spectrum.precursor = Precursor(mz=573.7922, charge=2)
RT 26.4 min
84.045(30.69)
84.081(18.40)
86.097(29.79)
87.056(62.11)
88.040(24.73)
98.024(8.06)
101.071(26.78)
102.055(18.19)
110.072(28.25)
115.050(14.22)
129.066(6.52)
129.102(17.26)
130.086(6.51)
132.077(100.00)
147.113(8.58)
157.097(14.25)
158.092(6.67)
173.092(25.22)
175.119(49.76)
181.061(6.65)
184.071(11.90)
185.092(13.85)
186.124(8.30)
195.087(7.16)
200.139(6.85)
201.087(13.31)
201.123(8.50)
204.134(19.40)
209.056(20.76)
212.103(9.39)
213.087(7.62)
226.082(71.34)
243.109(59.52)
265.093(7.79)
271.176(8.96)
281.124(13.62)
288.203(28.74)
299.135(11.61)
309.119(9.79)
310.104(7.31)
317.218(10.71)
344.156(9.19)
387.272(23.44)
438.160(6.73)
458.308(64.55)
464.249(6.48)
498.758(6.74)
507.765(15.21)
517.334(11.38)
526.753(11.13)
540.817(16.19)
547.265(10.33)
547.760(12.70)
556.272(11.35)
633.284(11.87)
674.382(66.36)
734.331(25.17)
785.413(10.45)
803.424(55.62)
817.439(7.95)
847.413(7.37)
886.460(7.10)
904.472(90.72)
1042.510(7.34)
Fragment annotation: 175.119 [y1 +R], 288.203 [y2 +I], 387.272 [y3 +V], 458.308 [y4 +A], 674.382 [y6 +TD], 803.424 [y7 +E], 904.472 [y8 +T], 243.109 [b2 +NQ], 344.156 [b3 +T], 158.092 [y1-NH3], 271.176 [y2-NH3], 785.413 [y7-H2O], 886.460 [y8-H2O], 507.765 [y9-H2O++], 226.082 [b2-NH3], 87.056 [a1], 84.045 [imm. E-H2O], 86.097 [imm. L/I], 88.040 [imm. D], 101.071 [imm. Q], 102.055 [imm. E]
Top candidate: NQTETDAVIR (0.99)
Mods: none
Formula: C46H79N15O19
Calculated mass: 1145.5677 Da
Precursor mass error: +1.9 ppm
Taxon: Sparus aurata
Measured neutral mass: 1145.570 Da
Residues the ladder does not order: N1-Q2, T5-D6

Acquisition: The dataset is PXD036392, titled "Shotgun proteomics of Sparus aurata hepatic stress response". Organism of origin: Sparus aurata. Digestion of the proteins employed trypsin. Tandem mass spectra were obtained on Q Exactive.